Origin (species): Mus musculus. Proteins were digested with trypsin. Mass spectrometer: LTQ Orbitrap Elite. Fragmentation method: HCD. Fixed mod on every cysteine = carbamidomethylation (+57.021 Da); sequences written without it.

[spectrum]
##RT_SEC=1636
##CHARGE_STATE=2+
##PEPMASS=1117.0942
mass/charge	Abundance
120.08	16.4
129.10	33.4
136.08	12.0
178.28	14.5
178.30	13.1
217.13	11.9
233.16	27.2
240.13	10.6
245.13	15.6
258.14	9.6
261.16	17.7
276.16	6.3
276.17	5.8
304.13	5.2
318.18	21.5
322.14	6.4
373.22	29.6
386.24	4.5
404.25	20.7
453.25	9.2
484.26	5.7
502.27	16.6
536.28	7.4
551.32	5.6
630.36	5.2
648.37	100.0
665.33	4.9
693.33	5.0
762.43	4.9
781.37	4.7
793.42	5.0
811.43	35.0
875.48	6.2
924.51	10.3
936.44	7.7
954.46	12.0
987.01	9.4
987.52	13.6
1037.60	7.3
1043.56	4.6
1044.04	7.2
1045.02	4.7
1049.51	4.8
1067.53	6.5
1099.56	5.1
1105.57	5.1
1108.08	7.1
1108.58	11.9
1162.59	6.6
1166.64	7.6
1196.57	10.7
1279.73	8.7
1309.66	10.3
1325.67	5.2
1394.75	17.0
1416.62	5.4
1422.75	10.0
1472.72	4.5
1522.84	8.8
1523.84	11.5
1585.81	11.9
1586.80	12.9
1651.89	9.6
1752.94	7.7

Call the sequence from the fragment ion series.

The precursor has m/z 1117.0942 and charge 2+, which gives a neutral mass of 2232.174 Da.

The y-ion series, read from the C-terminus, with a start of 19.018 (water plus a proton):
y2 276.16: +257.14 = maybe E + K, or R + T; order not shown
y3 404.25: +128.09 = K
y4 551.32: +147.07 = F
y5 648.37: +97.05 = P
y6 811.43: +163.06 = Y
y7 924.51: +113.08 = L/I
y8 1037.60: +113.09 = L/I
y9 1166.64: +129.04 = E
y10 1279.73: +113.09 = L/I
y11 1394.75: +115.02 = D
y12 1522.84: +128.09 = K
y13 1651.89: +129.05 = E
y14 1752.94: +101.05 = T
Difference between MH+ and the last y ion: 480.24 = a stretch of undetermined residues

Beginning at a proton (1.007), read the b ions from the N-terminus:
b2 261.16: +260.15 = maybe F + L/I; order not shown
b3 318.18: +57.02 = G
b? 954.46: +636.28 = a stretch of undetermined residues
b? 1067.53: +113.07 = L/I
b? 1196.57: +129.04 = E
b? 1309.66: +113.09 = L/I
b? 1422.75: +113.09 = L/I
b? 1585.81: +163.06 = Y

Joining the ladders at b 318.18 and y 1752.94: 163.07 = Y

That gives <gap 260.15>GYTEKDLELLYPFK<gap 257.14>; these steps do not settle the rest. L stands for leucine or isoleucine, which have the same mass.

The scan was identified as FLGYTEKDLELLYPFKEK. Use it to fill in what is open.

FL accounts for the 260.15 gap (calc. 260.152).
EK accounts for the 257.14 gap (calc. 257.138).
Whole peptide: calculated 2232.172 Da, measured 2232.174.

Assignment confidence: 0.99
Ions assigned: 276.16 [y2] | 404.25 [y3] | 551.32 [y4] | 648.37 [y5] | 811.43 [y6] | 924.51 [y7] | 1037.60 [y8] | 1166.64 [y9] | 1279.73 [y10] | 1394.75 [y11] | 1522.84 [y12] | 1651.89 [y13] | 1752.94 [y14] | 987.01 [y16++] | 1043.56 [y17++] | 261.16 [b2] | 318.18 [b3] | 954.46 [b8] | 1067.53 [b9] | 1196.57 [b10] | 1309.66 [b11] | 1422.75 [b12] | 1585.81 [b13] | 793.42 [b13++] | 1044.04 [b17++] | 129.10 [y1-H2O] | 258.14 [y2-H2O] | 386.24 [y3-H2O] | 630.36 [y5-H2O] | 693.33 [b6-H2O] | 936.44 [b8-H2O] | 1049.51 [b9-H2O] | 233.16 [a2] | 1108.08 [precursor-H2O++] | 1108.58 [precursor-NH3++] | 217.13 [PF-CO internal] | 245.13 [PF internal] | 276.17 [FK internal] | 304.13 [GYT-H2O internal] | 322.14 [GYT internal] | 373.22 [PFK internal] | 502.27 [PFKE internal] | 536.28 [YPFK internal] | 120.08 [immonium F] | 136.08 [immonium Y] | 987.52 [y16++ iso1] | 1523.84 [y12 iso1] | 1586.80 [b13 iso1]